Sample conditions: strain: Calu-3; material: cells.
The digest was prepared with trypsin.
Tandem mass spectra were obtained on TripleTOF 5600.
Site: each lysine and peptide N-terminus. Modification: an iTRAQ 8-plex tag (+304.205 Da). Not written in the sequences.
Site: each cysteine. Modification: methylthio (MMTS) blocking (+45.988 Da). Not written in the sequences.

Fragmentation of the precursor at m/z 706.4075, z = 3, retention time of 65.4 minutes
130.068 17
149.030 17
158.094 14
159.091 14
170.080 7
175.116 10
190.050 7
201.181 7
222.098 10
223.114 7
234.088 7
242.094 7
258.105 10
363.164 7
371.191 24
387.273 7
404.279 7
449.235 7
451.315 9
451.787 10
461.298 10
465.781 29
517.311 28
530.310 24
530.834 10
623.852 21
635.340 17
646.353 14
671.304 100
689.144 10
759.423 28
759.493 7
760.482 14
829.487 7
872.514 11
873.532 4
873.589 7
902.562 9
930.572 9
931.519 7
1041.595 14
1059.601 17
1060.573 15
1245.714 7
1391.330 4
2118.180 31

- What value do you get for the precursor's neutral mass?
  2116.201 Da. Working: subtract the proton mass 1.00728 from the m/z, then multiply by 3.

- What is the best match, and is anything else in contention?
  RLNLEEWILEQLTR
Confidence in the match: 0.99

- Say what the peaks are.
  175.12 y1
517.31 y4
646.35 y5
759.42 y6
872.51 y7
930.57 b5
465.78 b5++
1059.60 b6
530.31 b6++
1245.71 b7
158.09 y1-NH3
1041.60 b6-H2O
371.19 int LEQ
159.09 immonium W

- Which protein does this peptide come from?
  Protein phosphatase 1 regulatory subunit 14B (PPP1R14B, Q96C90), residues 68 to 81.

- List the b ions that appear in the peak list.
  b5, b6 and b7.

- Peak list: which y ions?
  y1, y4, y5, y6 and y7.

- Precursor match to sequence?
  The error is +2.8 ppm, given a calculated m/z of 706.4055.